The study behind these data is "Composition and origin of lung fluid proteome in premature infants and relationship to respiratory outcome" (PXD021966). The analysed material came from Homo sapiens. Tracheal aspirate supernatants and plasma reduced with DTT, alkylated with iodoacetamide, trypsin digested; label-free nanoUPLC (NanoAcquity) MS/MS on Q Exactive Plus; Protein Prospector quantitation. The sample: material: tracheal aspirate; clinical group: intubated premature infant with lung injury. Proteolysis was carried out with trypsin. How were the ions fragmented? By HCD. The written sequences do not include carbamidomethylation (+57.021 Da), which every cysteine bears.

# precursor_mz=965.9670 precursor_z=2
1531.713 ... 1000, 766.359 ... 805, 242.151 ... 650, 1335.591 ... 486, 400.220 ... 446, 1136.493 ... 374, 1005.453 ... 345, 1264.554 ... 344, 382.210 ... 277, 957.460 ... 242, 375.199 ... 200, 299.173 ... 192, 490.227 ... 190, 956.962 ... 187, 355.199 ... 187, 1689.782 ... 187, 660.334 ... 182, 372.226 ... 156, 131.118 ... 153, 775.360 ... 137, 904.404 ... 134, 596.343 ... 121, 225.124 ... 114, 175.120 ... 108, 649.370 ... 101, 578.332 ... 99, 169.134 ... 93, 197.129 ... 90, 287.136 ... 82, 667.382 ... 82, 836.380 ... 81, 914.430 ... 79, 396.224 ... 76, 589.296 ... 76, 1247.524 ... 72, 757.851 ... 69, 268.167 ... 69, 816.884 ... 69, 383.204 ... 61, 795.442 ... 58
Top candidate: LQGTPVAQMTEDAVDAER (99%)
Mods: none
Mass error: +4.8 ppm
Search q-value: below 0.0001
Source protein: Complement C3 (C3, P01024)
Protein positions: 982-999
Observed mass: 1929.919 Da
Explained peaks:
mz,ion
175.120,y(1) +R
375.199,y(3) +AE
490.227,y(4) +D
589.296,y(5) +V
660.334,y(6) +A
775.360,y(7) +D
904.404,y(8) +E
1005.453,y(9) +T
1136.493,y(10) +M
1264.554,y(11) +Q
1335.591,y(12) +A
1531.713,y(14) +PV
766.359,y(14)^2+
816.884,y(15)^2+ +T
1689.782,y(16) +G
242.151,b(2) +LQ
299.173,b(3) +G
400.220,b(4) +T
596.343,b(6) +PV
667.382,b(7) +A
795.442,b(8) +Q
287.136,y(2)-17
1247.524,y(11)-17
757.851,y(14)-17^2+
225.124,b(2)-17
382.210,b(4)-18
578.332,b(6)-18
649.370,b(7)-18
372.226,a(4)
956.962,parent-18^2+
957.460,parent-17^2+
169.134,internal PV-28
197.129,internal PV
268.167,internal PVA
355.199,internal GTPV
396.224,internal PVAQ